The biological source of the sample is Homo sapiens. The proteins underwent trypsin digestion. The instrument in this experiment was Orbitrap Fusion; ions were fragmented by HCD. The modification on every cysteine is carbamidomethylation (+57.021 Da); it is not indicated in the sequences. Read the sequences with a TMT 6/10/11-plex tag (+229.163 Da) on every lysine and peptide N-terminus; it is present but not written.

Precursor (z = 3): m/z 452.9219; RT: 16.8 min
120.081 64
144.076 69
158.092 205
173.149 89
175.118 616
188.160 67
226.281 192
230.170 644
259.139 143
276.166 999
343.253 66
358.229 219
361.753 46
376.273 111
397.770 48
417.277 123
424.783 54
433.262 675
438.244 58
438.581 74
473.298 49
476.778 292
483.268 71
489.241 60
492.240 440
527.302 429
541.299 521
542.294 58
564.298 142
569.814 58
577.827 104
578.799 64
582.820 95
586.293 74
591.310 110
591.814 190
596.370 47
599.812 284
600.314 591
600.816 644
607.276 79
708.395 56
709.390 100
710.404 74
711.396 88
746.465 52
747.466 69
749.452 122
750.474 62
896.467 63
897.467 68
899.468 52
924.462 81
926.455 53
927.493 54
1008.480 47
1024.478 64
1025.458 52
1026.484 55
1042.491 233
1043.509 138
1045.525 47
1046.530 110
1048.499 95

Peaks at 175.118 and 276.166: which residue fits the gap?
The gap equals 101.048 and corresponds to threonine (T), which has a residue mass of 101.048.

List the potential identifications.
YKDSETR - 0.95

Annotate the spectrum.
{"y1-NH3": 158.09, "y1": 175.12, "whole tag": 230.17, "y2-NH3": 259.14, "y2": 276.17, "b3^2": 433.26, "b4^2": 476.78, "y4": 492.24, "b5^2": 541.30, "b6-H2O^2": 582.82}

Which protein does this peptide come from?
Protein disulfide isomerase CRELD1 (CRELD1, Q96HD1), residues 83 to 89.

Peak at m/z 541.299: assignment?
The signal at m/z 541.299 is annotated b5^2: the first 5 residues (YKDSE), charge 2+.

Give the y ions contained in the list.
y1, y2 and y4.